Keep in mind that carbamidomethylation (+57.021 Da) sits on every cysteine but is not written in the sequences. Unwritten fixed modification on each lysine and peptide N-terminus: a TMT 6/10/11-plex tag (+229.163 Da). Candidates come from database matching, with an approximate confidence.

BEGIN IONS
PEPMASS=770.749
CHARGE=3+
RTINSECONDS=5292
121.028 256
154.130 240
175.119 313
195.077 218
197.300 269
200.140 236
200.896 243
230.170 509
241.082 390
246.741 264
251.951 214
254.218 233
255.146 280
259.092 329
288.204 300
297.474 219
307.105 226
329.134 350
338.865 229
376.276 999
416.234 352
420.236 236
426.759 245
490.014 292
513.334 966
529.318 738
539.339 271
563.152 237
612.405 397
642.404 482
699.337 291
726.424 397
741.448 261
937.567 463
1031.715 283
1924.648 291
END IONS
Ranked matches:
1. DALLEEEESQPVEVHK, 0.99
Elemental formula: C95[13C]8H166N22[15N]2O35 | Theoretical neutral mass: 2309.2157 Da | Bonds covered: 8 of 15 | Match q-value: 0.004 | Organism: Mus musculus
Ion assignments:
- 376.28: y1
- 513.33: y2
- 612.41: y3
- 741.45: y4
- 937.57: y6
- 416.23: b2
- 529.32: b3
- 642.40: b4
- 230.17: whole tag

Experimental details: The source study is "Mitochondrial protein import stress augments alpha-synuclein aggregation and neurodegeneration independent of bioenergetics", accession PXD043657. Sample: Mus musculus. Recorded for this sample: material: spinal cord, Triton X-100 insoluble fraction; extract: 0.5% Triton X-100 insoluble fraction. Proteolytic enzyme: trypsin. Measurements were performed with Orbitrap Fusion Lumos as the instrument.